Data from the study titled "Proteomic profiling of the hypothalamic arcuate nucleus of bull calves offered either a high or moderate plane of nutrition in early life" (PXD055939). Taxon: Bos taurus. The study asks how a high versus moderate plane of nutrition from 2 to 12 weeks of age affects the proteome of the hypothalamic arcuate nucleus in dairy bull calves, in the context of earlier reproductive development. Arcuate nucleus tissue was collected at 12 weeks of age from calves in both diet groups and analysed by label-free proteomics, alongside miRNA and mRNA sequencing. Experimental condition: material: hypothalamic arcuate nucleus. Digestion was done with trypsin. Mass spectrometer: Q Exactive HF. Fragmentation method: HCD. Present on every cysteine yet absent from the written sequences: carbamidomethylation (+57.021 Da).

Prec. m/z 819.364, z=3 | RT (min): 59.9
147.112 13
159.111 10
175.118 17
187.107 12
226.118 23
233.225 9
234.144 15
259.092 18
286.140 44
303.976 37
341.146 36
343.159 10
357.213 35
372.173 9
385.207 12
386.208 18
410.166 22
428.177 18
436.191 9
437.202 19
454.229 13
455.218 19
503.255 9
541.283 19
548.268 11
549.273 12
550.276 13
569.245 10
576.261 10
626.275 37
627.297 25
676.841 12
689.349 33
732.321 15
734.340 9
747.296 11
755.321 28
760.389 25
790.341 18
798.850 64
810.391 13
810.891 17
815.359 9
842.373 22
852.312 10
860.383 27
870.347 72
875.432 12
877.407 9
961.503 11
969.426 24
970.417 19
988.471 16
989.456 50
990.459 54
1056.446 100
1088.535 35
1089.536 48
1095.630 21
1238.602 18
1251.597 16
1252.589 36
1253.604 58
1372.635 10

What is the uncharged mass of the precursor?
The value is 2455.070 Da, the product of (m/z − 1.00728) and 3.

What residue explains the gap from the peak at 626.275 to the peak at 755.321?
The gap amounts to 129.046; the matching residue is glutamate (E) at residue mass 129.043.

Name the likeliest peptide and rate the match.
EEITMQGAPQDSISVDEGDGYSK (high)

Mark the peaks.
147.11 (y1), 226.12 (int(GAP)), 234.14 (y2), 259.09 (b2), 341.15 (int(PQD)), 372.17 (b3), 428.18 (int(PQDS)), 437.20 (y4-NH3), 454.23 (y4), 455.22 (b4-H2O), 576.26 (y11-H2O(2+)), 626.28 (y6), 732.32 (b6), 755.32 (y7), 790.34 (y15-NH3(2+)), 798.85 (y15(2+)), 842.37 (b8-H2O), 860.38 (b8), 870.35 (y8), 969.43 (y9), 1056.45 (y10)
Probable co-eluting peptide: LGDVYVNDAFGTAHR/2 at m/z 817.90, with 175.12 (y1), 286.14 (b3), 385.21 (b4), 541.28 (y5), 548.27 (b5), 1252.59 (b12)